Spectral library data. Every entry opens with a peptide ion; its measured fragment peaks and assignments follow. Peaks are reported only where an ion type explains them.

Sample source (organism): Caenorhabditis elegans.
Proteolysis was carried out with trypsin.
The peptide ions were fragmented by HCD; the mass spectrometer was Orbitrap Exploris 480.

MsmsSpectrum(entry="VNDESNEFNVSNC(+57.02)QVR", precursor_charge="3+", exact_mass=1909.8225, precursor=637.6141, mz=[120.080,175.118,214.119,402.244,545.228,562.275,676.320,763.346,788.304,862.418,959.428,976.456], rel=[0.649,0.097,0.171,0.125,0.085,0.179,0.257,1.000,0.197,0.255,0.102,0.313], label=["imm F","y1","b2","y3","b5","y4","y5","y6","b7","y7","y8-NH3","y8"])
Confidence in the match: 99%

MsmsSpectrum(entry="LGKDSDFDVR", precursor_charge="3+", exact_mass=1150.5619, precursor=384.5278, mz=[120.080,141.102,175.118,186.123,199.107,274.186,301.148,389.212,510.737,519.740,536.280,616.287,738.337,853.364], rel=[0.834,0.072,0.334,0.256,0.066,1.000,0.068,0.367,0.066,0.204,0.169,0.121,0.149,0.452], label=["imm F","b3-H2O²⁺","y1","internal GK","b4-NH3²⁺","y2","internal GKD","y3","y9-H2O²⁺","y9²⁺","y4","b6","y6","y7"])
Confidence in the match: 99%

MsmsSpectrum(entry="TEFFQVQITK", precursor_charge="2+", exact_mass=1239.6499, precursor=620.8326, mz=[120.080,129.102,130.084,147.113,203.101,228.133,231.095,248.160,360.153,378.165,489.303,588.366,699.401,716.425,863.490,1010.574], rel=[0.908,0.238,0.179,0.305,1.000,0.180,0.874,0.168,0.170,0.194,0.235,0.162,0.174,0.300,0.424,0.497], label=["imm F","y1-H2O","y1-NH3","y1","a2","internal QV","b2","y2","b3-H2O","b3","y4","y5","y6-NH3","y6","y7","y8"])
Confidence in the match: 99%

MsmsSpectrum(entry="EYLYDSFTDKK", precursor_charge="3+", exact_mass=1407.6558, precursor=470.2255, mz=[120.081,129.102,136.075,147.112,265.117,275.207,420.708,502.239,638.343,725.387,840.408], rel=[0.513,0.328,1.000,0.232,0.207,0.214,0.134,0.194,0.151,0.209,0.335], label=["imm F","y1-H2O","imm Y","y1","a2","y2","y7²⁺","y8²⁺","y5","y6","y7"])
Confidence in the match: 99%

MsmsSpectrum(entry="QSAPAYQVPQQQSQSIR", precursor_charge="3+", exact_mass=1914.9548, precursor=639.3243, mz=[136.075,175.118,198.122,226.117,292.125,332.159,354.176,375.232,437.213,438.197,455.221,460.214,503.290,527.762,536.276,559.283,590.320,600.273,618.285,718.381,728.334,746.341,827.400,846.436,974.496,1054.516,1071.548], rel=[0.398,0.084,0.059,0.194,0.072,0.047,0.068,0.046,0.057,0.116,0.251,0.139,0.043,0.165,0.543,0.073,0.127,0.088,0.106,0.148,0.134,0.152,0.071,0.319,0.075,0.072,1.000], label=["imm Y","y1","internal PQ-CO","internal PQ","internal YQ","internal PAY","internal PQQ","y3","b5-H2O","b5-NH3","b5","internal PAYQ","y4","y9-NH3²⁺","y9²⁺","internal PAYQV","y5","b6-H2O","b6","y6","b7-H2O","b7","b8-H2O","y7","y8","y9-NH3","y9"])
Confidence in the match: 99%

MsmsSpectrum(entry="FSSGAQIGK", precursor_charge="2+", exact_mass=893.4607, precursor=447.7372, mz=[120.080,129.101,130.086,147.112,207.112,317.217,660.363,747.388], rel=[1.000,0.277,0.098,0.138,0.149,0.072,0.146,0.097], label=["imm F","y1-H2O","y1-NH3","y1","a2","y3","y7","y8"])
Confidence in the match: 99%